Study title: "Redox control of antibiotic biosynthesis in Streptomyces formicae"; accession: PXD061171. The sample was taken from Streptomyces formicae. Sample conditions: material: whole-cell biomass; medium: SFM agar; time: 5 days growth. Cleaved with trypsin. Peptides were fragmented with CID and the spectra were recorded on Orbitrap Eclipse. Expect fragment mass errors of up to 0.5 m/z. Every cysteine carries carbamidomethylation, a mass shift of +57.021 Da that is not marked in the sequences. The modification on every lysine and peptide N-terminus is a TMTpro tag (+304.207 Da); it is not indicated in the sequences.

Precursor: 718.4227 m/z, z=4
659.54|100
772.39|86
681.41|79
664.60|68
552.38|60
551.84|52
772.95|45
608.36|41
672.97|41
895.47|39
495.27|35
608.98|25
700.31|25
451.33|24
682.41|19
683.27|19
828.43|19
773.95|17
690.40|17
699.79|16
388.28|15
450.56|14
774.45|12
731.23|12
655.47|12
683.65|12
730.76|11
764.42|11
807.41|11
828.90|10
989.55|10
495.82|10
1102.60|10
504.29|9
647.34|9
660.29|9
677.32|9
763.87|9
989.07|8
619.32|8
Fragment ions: 451.33 (y1 +K); 552.38 (y2 +T); 681.41 (y3 +E); 895.47 (y5 +DV); 664.60 (y6++ +K); 828.43 (y9++ +EQA); 774.45 (b5); 989.55 (b8 +SGA); 495.27 (b8++); 1102.60 (b9 +L); 551.84 (b9++); 608.36 (b10++ +L); 672.97 (b11++ +E); 772.39 (b13++ +QA); 989.07 (b14++ +K); 699.79 (y14+++ or y7++); 682.41 (y3 iso1)
Top candidate: AVEAVSGALLEQAKDVETK
Probability: 99%
Mods: only the fixed ones
Elemental formula: C108[13C]21H219N25[15N]6O40
Monoisotopic mass: 2869.6582 Da
Protein: Chaperonin GroEL (groEL, A0A291QB28)
Location: 122-140
Precursor neutral mass: 2869.662 Da
Order taken from the database: A1-V5, S6-A8, Q12-A13, D15-V16